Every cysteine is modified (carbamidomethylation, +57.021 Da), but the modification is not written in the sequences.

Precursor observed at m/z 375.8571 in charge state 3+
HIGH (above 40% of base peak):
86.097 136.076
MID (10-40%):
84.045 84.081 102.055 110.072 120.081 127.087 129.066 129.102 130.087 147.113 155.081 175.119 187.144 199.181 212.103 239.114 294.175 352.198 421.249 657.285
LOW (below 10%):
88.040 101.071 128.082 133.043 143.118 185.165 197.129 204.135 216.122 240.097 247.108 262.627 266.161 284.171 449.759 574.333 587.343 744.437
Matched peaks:
ion	m/z
imm. E-H2O	84.045
imm. K-NH3	84.081
imm. L/I	86.097
imm. D	88.040
a1	101.071
imm. E	102.055
imm. H	110.072
y1-H2O	129.102
y1-NH3	130.087
y1	147.113
b2-H2O	239.114
b2-NH3	240.097
y4-H2O^2	262.627
y2-H2O	266.161
y2	284.171
b3-H2O	352.198
y5	657.285
Rank 1: QQLVDEEHK
Reliability: 0.85
Modifications: none; Elemental formula: C47H76N14O18; Bonds covered: 3 of 8; Precursor neutral mass: 1124.549 Da; Cleavage: one end was not made by the enzyme; Residues the ladder does not order: Q1-V4, D5-E7

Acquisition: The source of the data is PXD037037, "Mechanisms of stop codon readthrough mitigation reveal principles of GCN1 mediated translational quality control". Species in the dataset: Caenorhabditis elegans and Homo sapiens. The sample was digested using trypsin. Instrument: Q Exactive HF (fragmentation by HCD).